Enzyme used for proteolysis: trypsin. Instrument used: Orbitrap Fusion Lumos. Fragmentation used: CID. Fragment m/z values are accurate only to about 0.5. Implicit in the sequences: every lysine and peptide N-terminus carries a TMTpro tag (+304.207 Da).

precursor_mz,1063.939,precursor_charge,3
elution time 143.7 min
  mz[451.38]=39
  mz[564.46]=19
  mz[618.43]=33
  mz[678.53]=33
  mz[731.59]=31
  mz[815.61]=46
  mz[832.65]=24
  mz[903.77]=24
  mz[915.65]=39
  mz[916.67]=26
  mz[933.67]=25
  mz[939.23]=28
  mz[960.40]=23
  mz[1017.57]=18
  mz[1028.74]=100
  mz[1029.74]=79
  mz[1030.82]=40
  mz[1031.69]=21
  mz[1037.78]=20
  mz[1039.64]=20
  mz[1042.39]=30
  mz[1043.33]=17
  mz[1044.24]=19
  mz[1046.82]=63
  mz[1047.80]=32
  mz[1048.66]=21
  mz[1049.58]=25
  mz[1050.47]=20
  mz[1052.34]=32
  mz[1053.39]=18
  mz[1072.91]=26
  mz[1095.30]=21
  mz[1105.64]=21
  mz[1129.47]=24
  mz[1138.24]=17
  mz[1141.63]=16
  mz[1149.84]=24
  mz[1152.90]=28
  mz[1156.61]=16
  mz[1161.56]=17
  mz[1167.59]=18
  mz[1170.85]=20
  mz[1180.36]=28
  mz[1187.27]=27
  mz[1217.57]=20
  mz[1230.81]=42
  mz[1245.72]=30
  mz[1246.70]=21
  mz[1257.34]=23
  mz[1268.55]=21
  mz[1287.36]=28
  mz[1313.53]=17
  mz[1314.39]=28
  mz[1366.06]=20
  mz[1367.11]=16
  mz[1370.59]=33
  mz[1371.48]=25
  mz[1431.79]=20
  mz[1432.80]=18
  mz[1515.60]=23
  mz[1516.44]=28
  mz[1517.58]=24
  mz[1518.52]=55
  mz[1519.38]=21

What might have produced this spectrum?
SLLLTTIPQIGSTEWSETLHNLK [99%]

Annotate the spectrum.
y1 = 451.38 | y2 = 564.46 | b3 = 618.43 | y3 = 678.53 | b4 = 731.59 | y4 = 815.61 | b5 = 832.65 | y13++ = 903.77 | b6-H2O = 915.65 | b6-H2O isotope = 916.67 | b6 = 933.67 | y14++ = 960.40 | b7-H2O = 1028.74 | y6 = 1029.74 | y6 isotope = 1030.82 | b7 = 1046.82 | b7 isotope = 1047.80 | y16++ = 1072.91 | y17++ = 1129.47 | y18-H2O++ = 1170.85 | y8 = 1245.72 | y8 isotope = 1246.70 | b22++ = 1370.59 | y9 = 1431.79 | y9 isotope = 1432.80

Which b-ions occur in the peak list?
b3, b4, b5, b6, b7 and b22.

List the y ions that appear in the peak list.
y1, y2, y3, y4, y6, y8, y9, y13, y14, y16 and y17.

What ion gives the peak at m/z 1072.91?
Ion: y16++. m/z: 1072.91. Corresponds to the last 16 residues (PQIGSTEWSETLHNLK), charge 2+.

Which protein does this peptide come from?
S-methyl-5'-thioadenosine phosphorylase (MTAP, Q13126), residues 249 to 271.